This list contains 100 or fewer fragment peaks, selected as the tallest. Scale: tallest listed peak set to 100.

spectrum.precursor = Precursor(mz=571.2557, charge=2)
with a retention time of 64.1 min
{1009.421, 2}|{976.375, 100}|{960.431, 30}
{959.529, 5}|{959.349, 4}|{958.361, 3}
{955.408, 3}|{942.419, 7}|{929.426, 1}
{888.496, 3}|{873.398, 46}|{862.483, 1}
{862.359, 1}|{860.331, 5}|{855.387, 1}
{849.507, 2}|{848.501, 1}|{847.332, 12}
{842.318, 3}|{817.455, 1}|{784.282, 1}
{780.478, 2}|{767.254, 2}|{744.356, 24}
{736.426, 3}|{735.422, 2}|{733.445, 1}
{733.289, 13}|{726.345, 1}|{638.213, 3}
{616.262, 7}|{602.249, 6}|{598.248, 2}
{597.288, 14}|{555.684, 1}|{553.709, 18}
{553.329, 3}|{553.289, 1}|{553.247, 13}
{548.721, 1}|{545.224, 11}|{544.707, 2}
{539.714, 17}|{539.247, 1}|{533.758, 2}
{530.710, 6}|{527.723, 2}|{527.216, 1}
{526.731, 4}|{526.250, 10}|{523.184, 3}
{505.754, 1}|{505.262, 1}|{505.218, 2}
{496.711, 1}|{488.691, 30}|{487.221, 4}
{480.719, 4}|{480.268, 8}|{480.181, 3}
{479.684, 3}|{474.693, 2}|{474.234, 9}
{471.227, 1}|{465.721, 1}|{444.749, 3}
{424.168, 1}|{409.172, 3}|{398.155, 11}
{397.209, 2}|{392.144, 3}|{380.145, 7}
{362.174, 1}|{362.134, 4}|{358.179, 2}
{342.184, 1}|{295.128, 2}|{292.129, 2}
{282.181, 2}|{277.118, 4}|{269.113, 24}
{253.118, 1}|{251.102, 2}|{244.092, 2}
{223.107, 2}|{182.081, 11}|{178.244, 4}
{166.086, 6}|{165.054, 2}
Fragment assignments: y1 (182.081) | y2 (269.113) | y3 (398.155) | y4 (545.224) | y5 (616.262) | y7 (860.331) | b3 (282.181) | b4 (397.209) | b5 (526.250) | b6 (597.288) | b7 (744.356) | b8 (873.398) | b9 (960.431) | y2-H2O (251.102) | y3-H2O (380.145) | y4-H2O (527.216) | y5-H2O (598.248) | y7-H2O (842.318) | y8-H2O (955.408) | b7-H2O (726.345) | b8-H2O (855.387) | b9-H2O (942.419)
Top hit: APIDEAFESY
Reliability: near certain
Theoretical neutral mass: 1140.4975 Da
Mass error: -0.6 ppm
Explained intensity: 38%
Taxon: Homo sapiens
Looks chimeric with: M[Oxidation]PLEDMNEF/2 at m/z 571.23, with y1 (166.086) | y2 (295.128) | b3 (358.179) | y3 (409.172) | b4 (487.221) | b5 (602.249) | b6 (733.289) | y6 (784.282) | b7 (847.332) | b8 (976.375)

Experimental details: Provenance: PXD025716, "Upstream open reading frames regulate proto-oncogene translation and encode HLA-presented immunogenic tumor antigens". organism=Homo sapiens. The sample: material: CD34-enriched hematopoietic progenitor cells from mobilized blood; clinical group: benign (no hematological malignancy); extract: HLA class I peptides (W6/32 immunoaffinity); method: nano-LC-MS/MS, Orbitrap Fusion Lumos, CID, positive. Measurement was carried out with no protease digestion. Precursors were fragmented using CID.